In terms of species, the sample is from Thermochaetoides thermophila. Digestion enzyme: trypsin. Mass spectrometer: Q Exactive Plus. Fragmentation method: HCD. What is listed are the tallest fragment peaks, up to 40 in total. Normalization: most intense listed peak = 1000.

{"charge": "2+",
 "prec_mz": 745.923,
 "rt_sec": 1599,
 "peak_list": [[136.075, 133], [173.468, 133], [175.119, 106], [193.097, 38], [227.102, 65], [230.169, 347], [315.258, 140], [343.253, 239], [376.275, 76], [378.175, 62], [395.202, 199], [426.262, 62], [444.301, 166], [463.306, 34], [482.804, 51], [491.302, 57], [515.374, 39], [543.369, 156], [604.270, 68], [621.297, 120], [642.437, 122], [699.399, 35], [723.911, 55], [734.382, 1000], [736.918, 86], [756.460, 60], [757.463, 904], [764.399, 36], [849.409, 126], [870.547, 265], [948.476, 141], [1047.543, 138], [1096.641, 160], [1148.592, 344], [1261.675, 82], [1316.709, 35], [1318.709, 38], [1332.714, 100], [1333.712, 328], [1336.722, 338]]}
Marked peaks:
mz,ion
175.119,y1 +R
395.202,y3 +YG
621.297,y5 +PE
734.382,y6 +L
849.409,y7 +D
948.476,y8 +V
1047.543,y9 +V
1148.592,y10 +T
343.253,b1 +[TMT6plex]-L
444.301,b2 +T
543.369,b3 +V
642.437,b4 +V
757.463,b5 +D
870.547,b6 +L
1096.641,b8 +PE
378.175,y3-NH3
604.270,y5-NH3
315.258,a1
515.374,a3
736.918,p-H2O²⁺
227.102,internal PE
136.075,immonium Y
230.169,whole tag
Likeliest peptide: [TMT6plex]-LTVVDLPEYGR [99%]
Modifications: a TMT 6/10/11-plex tag on the N-terminus; Chemical formula: C65[13C]4H112N15[15N]O20; Matched intensity: 77%; Bond coverage: 8 of 10; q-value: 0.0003; Protein match: Hydrolase-like protein (CTHT_0062560, G0SE61); Residues: 161-171; Measured neutral mass: 1489.831 Da